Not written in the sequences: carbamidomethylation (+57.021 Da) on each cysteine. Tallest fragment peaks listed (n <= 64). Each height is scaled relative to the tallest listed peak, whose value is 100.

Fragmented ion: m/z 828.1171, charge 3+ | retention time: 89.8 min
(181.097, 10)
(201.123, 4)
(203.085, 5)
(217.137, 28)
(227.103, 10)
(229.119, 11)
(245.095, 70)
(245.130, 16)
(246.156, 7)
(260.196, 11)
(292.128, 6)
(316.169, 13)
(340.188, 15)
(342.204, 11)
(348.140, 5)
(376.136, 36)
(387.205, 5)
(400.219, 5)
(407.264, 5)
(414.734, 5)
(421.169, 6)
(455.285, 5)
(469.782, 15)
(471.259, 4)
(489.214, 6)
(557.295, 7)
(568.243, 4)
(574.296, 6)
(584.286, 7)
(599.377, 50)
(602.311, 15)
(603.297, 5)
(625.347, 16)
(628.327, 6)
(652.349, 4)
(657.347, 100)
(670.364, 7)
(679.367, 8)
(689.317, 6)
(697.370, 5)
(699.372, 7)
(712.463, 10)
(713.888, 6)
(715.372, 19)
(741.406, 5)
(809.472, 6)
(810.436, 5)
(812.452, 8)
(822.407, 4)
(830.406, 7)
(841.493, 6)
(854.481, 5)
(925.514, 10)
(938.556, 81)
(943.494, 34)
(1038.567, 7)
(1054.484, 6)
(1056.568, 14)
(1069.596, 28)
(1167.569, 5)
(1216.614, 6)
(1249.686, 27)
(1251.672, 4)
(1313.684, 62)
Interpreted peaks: 260.196 is y2 +IK; 599.377 is y5 +PEI; 712.463 is y6 +I; 841.493 is y7 +E; 938.556 is y8 +P; 469.782 is y8 2+; 1069.596 is y9 +M; 1313.684 is y11 +PM(ox); 657.347 is y11 2+; 713.888 is y12 2+ +L; 245.130 is b2 +IM; 316.169 is b3 +A; 387.205 is b4 +A; 715.372 is b8; 943.494 is b10 +ID; 1056.568 is b11 +L; 1249.686 is y11-CH4SO; 625.347 is y11-CH4SO 2+; 584.286 is b7-H2O; 697.370 is b8-H2O; 1038.567 is b11-H2O; 217.137 is a2; 201.123 is int ID-CO; 203.085 is int MA; 227.103 is int PE; 229.119 is int ID; 245.095 is int PM(ox); 340.188 is int PEI; 342.204 is int IID; 376.136 is int PM(ox)M; 455.285 is int IIDL; 679.367 is int PEIPEI
Peptide call: IMAAGSAIIDLLPM(ox)MPEIPEIIK (95%)
Calculated monoisotopic mass: 2481.3297 Da | Explained intensity: 79% | Protein match: Uncharacterized protein (PSYICH_LOCUS10994, A0A9P0D3R4) | Protein positions: 293-315 | Protein's organism: Psylliodes chrysocephalus | Neutral mass: 2481.329 Da

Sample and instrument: The sample was obtained from Psylliodes chrysocephalus. Sample conditions: material: whole body, adult females (pool of 4). The protein sample was treated with trypsin for digestion. Acquisition: HCD on Q Exactive.